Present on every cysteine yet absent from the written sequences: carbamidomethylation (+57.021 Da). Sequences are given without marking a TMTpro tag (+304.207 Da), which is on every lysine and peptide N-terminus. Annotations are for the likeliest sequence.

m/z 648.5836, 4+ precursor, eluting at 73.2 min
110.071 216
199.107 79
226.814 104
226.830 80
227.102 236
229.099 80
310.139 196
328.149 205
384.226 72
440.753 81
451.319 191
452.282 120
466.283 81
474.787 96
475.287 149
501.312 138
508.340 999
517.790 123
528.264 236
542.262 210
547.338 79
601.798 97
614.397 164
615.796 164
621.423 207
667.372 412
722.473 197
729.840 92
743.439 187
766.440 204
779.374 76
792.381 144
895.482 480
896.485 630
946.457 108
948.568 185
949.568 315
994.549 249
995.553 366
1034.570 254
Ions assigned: y(5) at 501.312, y(6) +I at 614.397, y(7) +E at 743.439, y(8)++ +H at 440.753, y(10) +PG at 1034.570, y(10)++ at 517.790, b(4) at 792.381, b(6) +PG at 946.457, b(7)++ +H at 542.262, b(8)++ +F at 615.796, b(10)++ +PM at 729.840, b(11)++ +V at 779.374, Imm-H at 110.071
Shortlist:
#1 DEWGPGHFPMVPGHEIAGVVR	0.99
PTMs: only the fixed ones; Precursor mass error: -0.9 ppm; Matched intensity: 24%; Backbone bonds with an ion: 10 of 20; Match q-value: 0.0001; Source protein: NADP-dependent alcohol dehydrogenase (adhA, Q6MPF5); Organism: Bdellovibrio bacteriovorus; Measured neutral mass: 2590.305 Da
Looks chimeric with: FSQVEVPETLGK, 3+, precursor 648.04. Ions: y(1) at 451.319, y(2) at 508.340, y(3) at 621.423, b(3) at 667.372, y(4) at 722.473, b(4) at 766.440, b(5) at 895.482, y(6) at 948.568, b(6) at 994.549

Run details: Sample: Bdellovibrio bacteriovorus HD100. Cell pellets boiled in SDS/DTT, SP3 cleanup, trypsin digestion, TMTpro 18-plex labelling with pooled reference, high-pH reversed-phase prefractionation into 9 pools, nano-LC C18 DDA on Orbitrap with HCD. Sample details: strain: HD100 and K-12 MG1655; material: cell pellet; genotype: wild type; medium: Ca/HEPES buffer. Proteins were cut into peptides with trypsin. MS used: Orbitrap Fusion Lumos.